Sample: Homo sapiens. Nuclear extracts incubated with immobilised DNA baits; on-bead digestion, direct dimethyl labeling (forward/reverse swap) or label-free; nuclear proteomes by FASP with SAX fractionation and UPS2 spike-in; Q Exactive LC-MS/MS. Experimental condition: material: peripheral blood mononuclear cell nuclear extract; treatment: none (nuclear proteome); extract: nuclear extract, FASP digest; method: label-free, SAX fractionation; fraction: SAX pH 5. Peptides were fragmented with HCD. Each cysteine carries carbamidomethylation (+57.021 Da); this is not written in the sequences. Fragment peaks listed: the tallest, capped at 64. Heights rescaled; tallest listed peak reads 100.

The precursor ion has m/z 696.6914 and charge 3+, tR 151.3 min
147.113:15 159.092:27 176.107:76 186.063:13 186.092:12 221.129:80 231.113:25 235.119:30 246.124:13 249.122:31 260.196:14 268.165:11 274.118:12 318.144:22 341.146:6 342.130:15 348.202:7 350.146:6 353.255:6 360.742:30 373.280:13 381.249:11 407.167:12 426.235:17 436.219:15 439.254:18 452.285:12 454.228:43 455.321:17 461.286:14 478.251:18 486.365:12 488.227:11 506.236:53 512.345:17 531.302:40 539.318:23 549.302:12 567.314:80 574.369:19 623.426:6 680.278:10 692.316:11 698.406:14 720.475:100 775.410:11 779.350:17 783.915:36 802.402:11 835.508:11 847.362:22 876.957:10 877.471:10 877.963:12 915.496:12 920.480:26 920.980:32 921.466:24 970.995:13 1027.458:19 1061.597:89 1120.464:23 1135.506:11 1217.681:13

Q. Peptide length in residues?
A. Length: 18 residues.

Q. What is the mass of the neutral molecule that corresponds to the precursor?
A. That works out to 2087.052 Da: (m/z − 1.00728) × 3.

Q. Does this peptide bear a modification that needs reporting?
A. No, none.

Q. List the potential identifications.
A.
- FTSWPDHGVPEDPHLLLK (0.99)

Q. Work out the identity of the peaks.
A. 147.11 y1; 260.20 y2; 373.28 y3; 486.37 y4; 623.43 y5; 720.48 y6; 360.74 y6 2+; 835.51 y7; 1061.60 y9; 531.30 y9 2+; 1217.68 y11; 783.92 y14 2+; 876.96 y15 2+; 920.48 y16 2+; 971.00 y17 2+; 249.12 b2; 1027.46 b9; 775.41 y14-NH3 2+; 231.11 b2-H2O; 318.14 b3-H2O; 221.13 a2; 235.12 PH internal; 246.12 SW-CO internal; 274.12 SW internal; 342.13 PED internal; 348.20 PHL internal; 350.15 PDH internal; 407.17 PDHG internal; 461.29 PHLL internal; 506.24 PDHGV internal; 574.37 PHLLL internal; 159.09 W immonium; 920.98 y16 2+ iso1

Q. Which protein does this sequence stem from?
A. Receptor-type tyrosine-protein phosphatase C (PTPRC, P08575), residues 816 to 833.

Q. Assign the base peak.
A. The peak at m/z 720.475 is y6: the last 6 residues (PHLLLK), charge 1+.